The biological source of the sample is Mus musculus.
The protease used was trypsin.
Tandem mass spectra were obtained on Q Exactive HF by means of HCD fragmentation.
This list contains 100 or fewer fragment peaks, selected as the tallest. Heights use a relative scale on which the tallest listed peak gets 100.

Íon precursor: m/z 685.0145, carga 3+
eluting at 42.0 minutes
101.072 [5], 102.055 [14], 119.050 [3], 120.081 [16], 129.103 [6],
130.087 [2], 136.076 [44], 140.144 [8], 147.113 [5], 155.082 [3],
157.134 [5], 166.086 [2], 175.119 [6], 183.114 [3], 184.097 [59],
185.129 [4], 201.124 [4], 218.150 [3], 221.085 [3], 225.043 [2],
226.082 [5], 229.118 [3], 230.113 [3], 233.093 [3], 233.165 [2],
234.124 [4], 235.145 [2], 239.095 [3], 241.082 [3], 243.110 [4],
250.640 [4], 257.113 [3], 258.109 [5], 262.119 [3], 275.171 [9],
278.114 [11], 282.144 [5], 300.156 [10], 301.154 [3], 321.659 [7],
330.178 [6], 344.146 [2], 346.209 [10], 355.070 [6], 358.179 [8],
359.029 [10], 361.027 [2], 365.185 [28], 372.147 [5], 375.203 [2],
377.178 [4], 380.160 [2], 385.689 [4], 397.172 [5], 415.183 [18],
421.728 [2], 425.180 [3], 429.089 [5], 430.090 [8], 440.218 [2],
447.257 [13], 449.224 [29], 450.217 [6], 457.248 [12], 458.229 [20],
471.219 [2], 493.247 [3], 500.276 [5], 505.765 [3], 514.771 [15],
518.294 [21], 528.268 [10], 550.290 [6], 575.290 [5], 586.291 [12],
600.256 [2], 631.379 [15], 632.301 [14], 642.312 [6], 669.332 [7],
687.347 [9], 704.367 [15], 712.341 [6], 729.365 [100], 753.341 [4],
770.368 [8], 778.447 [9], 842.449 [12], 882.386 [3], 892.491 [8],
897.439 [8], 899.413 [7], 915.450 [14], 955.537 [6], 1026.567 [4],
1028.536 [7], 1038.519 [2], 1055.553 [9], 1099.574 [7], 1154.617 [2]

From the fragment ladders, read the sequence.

Converting the precursor at m/z 685.0145 (3+) to neutral mass gives 2052.022 Da.

y series | from C-terminus | start H2O + H+ (19.018):
y1 147.113: +128.095 = K
y2 218.150: +71.037 = A
y3 275.171: +57.021 = G
y4 346.209: +71.038 = A
y5 447.257: +101.048 = T
y6 518.294: +71.037 = A
y7 631.379: +113.085 = L/I
y8 778.447: +147.068 = F
y9 892.491: +114.044 = N
y10 1055.553: +163.062 = Y
y11 1154.617: +99.064 = V
Remainder from the last y ion to MH+: 898.41 = a gap, left open

b series, reading in from the N-terminus, initial value a proton (1.007):
b2 300.156: +299.149 = tentatively L/I + W, order unknown
b3 415.183: +115.027 = D
b4 528.268: +113.085 = L/I
b5 642.312: +114.044 = N
b6 770.368: +128.056 = Q
b7 899.413: +129.045 = E

Reading, N- to C-terminus: [299.149 Da]DLNQEVYNFLATAGAK (unresolved stretches are given as masses). Each L may be isoleucine.

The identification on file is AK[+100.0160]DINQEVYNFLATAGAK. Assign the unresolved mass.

- AK[+100.0160]: calculated 299.148, observed 299.149
Peptide mass: 2052.016 Da (calculated).

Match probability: 99%
What each peak is: {"101.072": "imm Q", "102.055": "imm E", "120.081": "imm F", "129.103": "y(1)-H2O", "130.087": "y(1)-NH3", "136.076": "imm Y", "147.113": "y(1)", "201.124": "y(2)-NH3", "218.150": "y(2)", "230.113": "int(TAG)", "275.171": "y(3)", "282.144": "b(2)-H2O", "300.156": "b(2)", "321.659": "b(5)^2+", "346.209": "y(4)", "375.203": "int(NFL)", "377.178": "b(6)-NH3^2+", "385.689": "b(6)^2+", "397.172": "b(3)-H2O", "415.183": "b(3)", "425.180": "int(YNF)", "447.257": "y(5)", "471.219": "int(DINQ)", "500.276": "a(4)", "518.294": "y(6)", "528.268": "b(4)", "631.379": "y(7)", "642.312": "b(5)", "753.341": "b(6)-NH3", "770.368": "b(6)", "778.447": "y(8)", "882.386": "b(7)-NH3", "892.491": "y(9)", "899.413": "b(7)", "1038.519": "y(10)-NH3", "1055.553": "y(10)", "1154.617": "y(11)"}